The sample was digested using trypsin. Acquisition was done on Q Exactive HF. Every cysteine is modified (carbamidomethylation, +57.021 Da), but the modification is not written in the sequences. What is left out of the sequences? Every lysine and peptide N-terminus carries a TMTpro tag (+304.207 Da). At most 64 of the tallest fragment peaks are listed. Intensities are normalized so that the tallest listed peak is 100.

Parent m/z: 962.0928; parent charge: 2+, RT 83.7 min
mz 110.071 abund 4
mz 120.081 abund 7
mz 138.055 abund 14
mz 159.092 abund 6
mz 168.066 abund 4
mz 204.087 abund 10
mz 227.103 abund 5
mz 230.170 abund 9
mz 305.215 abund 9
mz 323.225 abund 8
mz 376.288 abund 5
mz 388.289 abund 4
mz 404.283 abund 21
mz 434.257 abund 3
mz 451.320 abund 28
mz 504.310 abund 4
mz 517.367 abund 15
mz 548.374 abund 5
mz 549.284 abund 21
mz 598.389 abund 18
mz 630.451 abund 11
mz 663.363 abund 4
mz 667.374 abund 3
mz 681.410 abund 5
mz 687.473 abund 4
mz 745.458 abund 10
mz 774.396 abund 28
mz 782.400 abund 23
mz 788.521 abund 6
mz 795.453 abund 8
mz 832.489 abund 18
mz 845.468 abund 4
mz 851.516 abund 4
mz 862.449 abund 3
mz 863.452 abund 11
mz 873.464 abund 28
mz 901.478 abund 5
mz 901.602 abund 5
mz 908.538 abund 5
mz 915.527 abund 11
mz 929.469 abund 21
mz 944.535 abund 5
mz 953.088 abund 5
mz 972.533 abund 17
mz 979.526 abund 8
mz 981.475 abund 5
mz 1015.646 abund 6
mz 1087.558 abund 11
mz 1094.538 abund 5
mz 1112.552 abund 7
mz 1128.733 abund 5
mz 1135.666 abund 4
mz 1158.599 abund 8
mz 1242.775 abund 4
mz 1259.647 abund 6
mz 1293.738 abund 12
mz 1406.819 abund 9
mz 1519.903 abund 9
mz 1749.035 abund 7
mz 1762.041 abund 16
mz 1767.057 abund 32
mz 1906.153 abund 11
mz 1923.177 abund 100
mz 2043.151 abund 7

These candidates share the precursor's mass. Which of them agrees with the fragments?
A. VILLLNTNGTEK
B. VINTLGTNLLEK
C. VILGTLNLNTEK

C. b and y ion matches: 9 for A, 5 for B and 17 for C.

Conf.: very strong
Ions assigned:
1923.177	precursor
451.320	y1
404.283	b1
517.367	b2
1293.738	y9
630.451	b3
305.215	tag ion
1406.819	y10
1519.903	y11
795.453	y4
1015.646	b7
788.521	b5
376.288	a1
953.088	precursor-H2O²⁺
681.410	y3
1128.733	b8
901.602	b6
908.538	y5
687.473	b4
1135.666	y7
1242.775	b9